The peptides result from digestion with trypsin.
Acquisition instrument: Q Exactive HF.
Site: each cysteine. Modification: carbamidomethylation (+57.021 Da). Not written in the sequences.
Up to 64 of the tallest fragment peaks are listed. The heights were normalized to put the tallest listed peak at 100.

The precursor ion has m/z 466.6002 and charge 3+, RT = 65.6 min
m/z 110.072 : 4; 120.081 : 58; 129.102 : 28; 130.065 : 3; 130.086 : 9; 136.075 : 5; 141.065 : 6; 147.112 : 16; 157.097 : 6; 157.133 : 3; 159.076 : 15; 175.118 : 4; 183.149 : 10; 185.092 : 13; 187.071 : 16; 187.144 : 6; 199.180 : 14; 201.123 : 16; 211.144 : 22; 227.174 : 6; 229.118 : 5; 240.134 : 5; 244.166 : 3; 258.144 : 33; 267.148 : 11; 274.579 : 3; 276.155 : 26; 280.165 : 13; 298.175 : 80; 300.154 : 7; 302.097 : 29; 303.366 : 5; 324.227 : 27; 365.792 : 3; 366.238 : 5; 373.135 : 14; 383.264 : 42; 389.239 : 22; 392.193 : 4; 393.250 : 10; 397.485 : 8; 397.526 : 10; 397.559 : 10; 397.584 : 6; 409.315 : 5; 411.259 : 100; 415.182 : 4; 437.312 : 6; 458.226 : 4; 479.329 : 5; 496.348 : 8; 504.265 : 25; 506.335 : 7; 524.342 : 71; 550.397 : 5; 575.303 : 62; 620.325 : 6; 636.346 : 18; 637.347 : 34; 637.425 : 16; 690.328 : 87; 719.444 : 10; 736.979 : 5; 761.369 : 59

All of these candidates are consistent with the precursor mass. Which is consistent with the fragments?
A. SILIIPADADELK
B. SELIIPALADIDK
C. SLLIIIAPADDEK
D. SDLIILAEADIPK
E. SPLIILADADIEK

Best fit: E

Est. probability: 0.99
Fragment annotation:
129.102: y1-H2O
130.086: y1-NH3
147.112: y1
157.097: a2
159.076: int(AD-CO)
183.149: int(PL-CO)
185.092: b2
187.071: int(AD)
199.180: int(LI-CO)
201.123: int(DI-CO)
211.144: int(PL)
227.174: int(LI)
229.118: int(DI)
258.144: y2-H2O
276.155: y2
280.165: b3-H2O
298.175: b3
300.154: int(LAD)
302.097: int(DAD)
324.227: int(PLI)
373.135: int(ADAD)
383.264: a4
389.239: y3
393.250: b4-H2O
411.259: b4
415.182: int(DADI)
437.312: int(PLII)
496.348: a5
504.265: y4
506.335: b5-H2O
524.342: b5
550.397: int(PLIIL)
575.303: y5
637.425: b6
690.328: y6
761.369: y7